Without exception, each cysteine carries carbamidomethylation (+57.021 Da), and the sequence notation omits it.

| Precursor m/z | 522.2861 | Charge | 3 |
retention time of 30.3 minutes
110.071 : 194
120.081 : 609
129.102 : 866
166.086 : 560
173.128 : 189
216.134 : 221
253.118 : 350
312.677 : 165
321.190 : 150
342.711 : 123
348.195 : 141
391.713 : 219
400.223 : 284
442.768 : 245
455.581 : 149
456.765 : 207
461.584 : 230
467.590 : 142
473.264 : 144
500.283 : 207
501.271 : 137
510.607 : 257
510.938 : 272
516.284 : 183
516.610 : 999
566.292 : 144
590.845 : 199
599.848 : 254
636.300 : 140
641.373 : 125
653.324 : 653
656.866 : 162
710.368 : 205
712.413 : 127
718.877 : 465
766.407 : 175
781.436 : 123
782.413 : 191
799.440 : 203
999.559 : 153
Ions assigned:
mz,ion
516.610,precursor-NH3 3+
653.324,y6
120.081,b2-H2O 2+
166.086,y1
718.877,y13 2+
253.118,y2
400.223,b7 2+
599.848,b11 2+
216.134,int. SK
391.713,b7-NH3 2+
500.283,b9 2+
456.765,b8 2+
710.368,y13-NH3 2+
799.440,b7
590.845,b11-H2O 2+
782.413,b7-NH3
516.284,precursor-H2O 3+
766.407,y7
312.677,b5-NH3 2+
656.866,b12 2+
999.559,b9
321.190,b5 2+
566.292,y5
348.195,b6-NH3 2+
636.300,y6-NH3
712.413,b6
641.373,b5
781.436,b7-H2O
Best candidate: KQRVEASISKANSF 99%
Modifications: none | Calculated mass: 1563.8369 Da | Share of listed intensity explained: 72% | Bonds covered: 9 of 13 | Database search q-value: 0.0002 | From protein: Complement C4-A (C4A, P0C0L4) | Protein positions: 1165-1178 | Taxon: Homo sapiens | Observed mass: 1563.836 Da | Order not shown by the fragments: Q2-E5, K10-A11

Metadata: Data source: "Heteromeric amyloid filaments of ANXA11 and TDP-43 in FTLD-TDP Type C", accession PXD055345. The sample originates from Homo sapiens. The sample: material: prefrontal cortex, sarkosyl-insoluble filament extract; clinical group: FTLD-TDP type C; extract: sarkosyl-insoluble, chymotrypsin digest; fraction: 3. The peptides come from proteins digested with chymotrypsin. Run on Q Exactive Plus, fragmented with HCD.